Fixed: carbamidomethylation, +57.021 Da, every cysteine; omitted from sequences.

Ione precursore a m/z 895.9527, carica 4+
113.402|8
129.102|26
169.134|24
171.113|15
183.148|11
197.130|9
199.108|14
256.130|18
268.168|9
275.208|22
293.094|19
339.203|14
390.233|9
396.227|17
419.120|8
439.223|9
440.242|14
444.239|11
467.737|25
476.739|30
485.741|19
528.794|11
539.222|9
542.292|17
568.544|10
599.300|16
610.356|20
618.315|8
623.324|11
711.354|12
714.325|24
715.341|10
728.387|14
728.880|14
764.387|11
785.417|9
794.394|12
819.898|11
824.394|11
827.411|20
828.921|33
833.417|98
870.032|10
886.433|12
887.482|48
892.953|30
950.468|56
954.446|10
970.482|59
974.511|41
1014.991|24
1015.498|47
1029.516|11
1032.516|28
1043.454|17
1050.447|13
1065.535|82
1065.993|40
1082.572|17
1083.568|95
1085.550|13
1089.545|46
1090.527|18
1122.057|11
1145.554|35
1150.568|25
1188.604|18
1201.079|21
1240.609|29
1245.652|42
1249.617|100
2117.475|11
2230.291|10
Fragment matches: y2 (275.208); y3 (390.233); y8 (887.482); y8 2+ (444.239); y9 (974.511); y10 (1089.545); y11 (1188.604); y12 (1245.652); y12 2+ (623.324); y14 2+ (728.387); y16 2+ (785.417); y17 2+ (828.921); y18 2+ (892.953); y19 2+ (950.468); y20 2+ (1014.991); y21 2+ (1065.535); y22 2+ (1122.057); y23 2+ (1150.568); y24 2+ (1201.079); y25 2+ (1249.617); y25 3+ (833.417); b9 (970.482); b9 2+ (485.741); b10 (1083.568); b10 2+ (542.292); b34 3+ (1145.554); y1-H2O (129.102); y25-H2O 2+ (1240.609); b7-H2O (794.394); b9-H2O 2+ (476.739); b18-NH3 2+ (954.446); int GL (171.113); int PT (199.108); int PTG (256.130); int PLQ (339.203); int PTGLTE (599.300); int PLQTGL (610.356); y20 2+ isotope (1015.498)
Best hit: ESEKPLQTGLPTGLTEN(deam)QSGGPLGVDSPSAELDKK (prob. 0.95)
Modified residues: deamidation on N17 | Theoretical neutral mass: 3579.7792 Da | Precursor error: +0.7 ppm | Share of listed intensity explained: 71% | Cleavages seen: 20 of 34 | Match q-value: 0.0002

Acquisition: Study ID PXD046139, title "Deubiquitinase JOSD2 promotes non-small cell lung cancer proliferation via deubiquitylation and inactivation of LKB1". Species: Homo sapiens. Experimental condition: material: cell lysate affinity pull-down. The proteins had been digested by trypsin. Fragment spectra were generated by HCD and measured on Q Exactive Plus.